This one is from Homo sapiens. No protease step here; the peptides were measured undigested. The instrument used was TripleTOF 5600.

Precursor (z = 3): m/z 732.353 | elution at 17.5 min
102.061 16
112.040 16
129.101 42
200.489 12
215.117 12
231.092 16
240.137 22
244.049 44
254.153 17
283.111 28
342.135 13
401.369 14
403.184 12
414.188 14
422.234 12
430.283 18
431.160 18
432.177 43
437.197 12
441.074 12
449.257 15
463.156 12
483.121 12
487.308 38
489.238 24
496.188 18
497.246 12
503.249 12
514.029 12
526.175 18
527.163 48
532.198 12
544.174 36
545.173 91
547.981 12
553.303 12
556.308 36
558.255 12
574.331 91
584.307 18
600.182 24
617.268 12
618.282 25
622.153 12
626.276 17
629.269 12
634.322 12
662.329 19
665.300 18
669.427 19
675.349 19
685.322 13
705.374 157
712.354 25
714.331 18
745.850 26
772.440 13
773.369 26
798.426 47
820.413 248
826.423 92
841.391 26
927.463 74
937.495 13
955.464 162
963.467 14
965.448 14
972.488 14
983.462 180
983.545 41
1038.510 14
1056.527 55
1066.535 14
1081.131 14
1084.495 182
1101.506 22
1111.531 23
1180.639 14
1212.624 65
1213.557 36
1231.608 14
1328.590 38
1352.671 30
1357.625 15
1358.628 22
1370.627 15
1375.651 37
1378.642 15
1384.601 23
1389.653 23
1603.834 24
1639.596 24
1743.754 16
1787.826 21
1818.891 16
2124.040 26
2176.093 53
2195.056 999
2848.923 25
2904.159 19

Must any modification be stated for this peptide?
Yes, it has acetylation on the N-terminus.

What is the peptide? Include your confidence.
- (+42.01)-SNPRSLEEEKYDMSGARLA, 0.99

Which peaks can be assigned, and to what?
430.283  y4
487.308  y5
574.331  y6
705.374  y7
820.413  y8
983.462  y9
1111.531  y10
685.322  y12 2+
497.246  b4
826.423  b7
955.464  b8
1084.495  b9
1212.624  b10
1375.651  b11
745.850  b12 2+
556.308  y6-H2O
965.448  y9-H2O
841.391  y15-NH3 2+
1357.625  b11-H2O
1358.628  b11-NH3
927.463  a8
2195.056  prec

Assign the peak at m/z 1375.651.
Ion b11 is the peak at m/z 1375.651: the first 11 residues (SNPRSLEEEKY), charge 1+.

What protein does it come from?
Caspase-14 (CASP14, P31944), residues 2 to 20.